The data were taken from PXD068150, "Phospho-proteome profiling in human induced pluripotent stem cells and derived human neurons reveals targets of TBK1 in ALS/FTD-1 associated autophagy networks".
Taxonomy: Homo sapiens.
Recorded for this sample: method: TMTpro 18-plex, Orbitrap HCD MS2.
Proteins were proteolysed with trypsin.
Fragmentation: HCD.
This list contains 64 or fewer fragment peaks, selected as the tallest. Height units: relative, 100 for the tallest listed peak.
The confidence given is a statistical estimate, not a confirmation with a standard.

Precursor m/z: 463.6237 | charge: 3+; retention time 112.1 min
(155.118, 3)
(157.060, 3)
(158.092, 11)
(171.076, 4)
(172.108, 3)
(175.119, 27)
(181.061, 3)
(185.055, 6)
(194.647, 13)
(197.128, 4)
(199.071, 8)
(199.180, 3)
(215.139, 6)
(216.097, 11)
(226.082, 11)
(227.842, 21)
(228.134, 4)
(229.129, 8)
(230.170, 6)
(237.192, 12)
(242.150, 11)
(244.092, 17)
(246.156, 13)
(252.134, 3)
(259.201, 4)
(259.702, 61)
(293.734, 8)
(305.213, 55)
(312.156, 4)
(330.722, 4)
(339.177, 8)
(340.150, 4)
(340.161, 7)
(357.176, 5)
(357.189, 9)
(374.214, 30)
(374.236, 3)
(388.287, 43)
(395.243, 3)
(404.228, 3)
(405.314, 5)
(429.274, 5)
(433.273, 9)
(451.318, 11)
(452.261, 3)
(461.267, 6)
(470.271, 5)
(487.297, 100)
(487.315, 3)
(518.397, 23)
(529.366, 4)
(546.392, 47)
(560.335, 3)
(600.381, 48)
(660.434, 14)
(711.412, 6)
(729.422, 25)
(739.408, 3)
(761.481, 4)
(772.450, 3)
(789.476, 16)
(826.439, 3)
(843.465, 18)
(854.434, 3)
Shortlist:
1. K[+304.2071]LNEILQAR 0.95
Modifications: a TMTpro tag on K1; Formula: C55[13C]7H110N16[15N]2O17; Error: +1.5 ppm; Bonds covered: 7 of 8; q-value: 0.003; Residues whose order the peaks leave open: K1-L2
What each peak is: [(175.119, "y1 +R"), (246.156, "y2 +A"), (374.214, "y3 +Q"), (487.297, "y4 +L"), (600.381, "y5 +I"), (729.422, "y6 +E"), (843.465, "y7 +N"), (546.392, "b2 +K[+304.2071]L"), (660.434, "b3 +N"), (330.722, "b3++"), (789.476, "b4 +E"), (395.243, "b4++"), (158.092, "y1-NH3"), (229.129, "y2-NH3"), (357.189, "y3-NH3"), (470.271, "y4-NH3"), (711.412, "y6-H2O"), (826.439, "y7-NH3"), (529.366, "b2-NH3"), (772.450, "b4-NH3"), (405.314, "a1"), (518.397, "a2"), (761.481, "a4"), (216.097, "int NE-CO"), (226.082, "int NE-H2O"), (228.134, "int LN"), (242.150, "int LQ"), (244.092, "int NE"), (357.176, "int LNE"), (305.213, "tag ion")]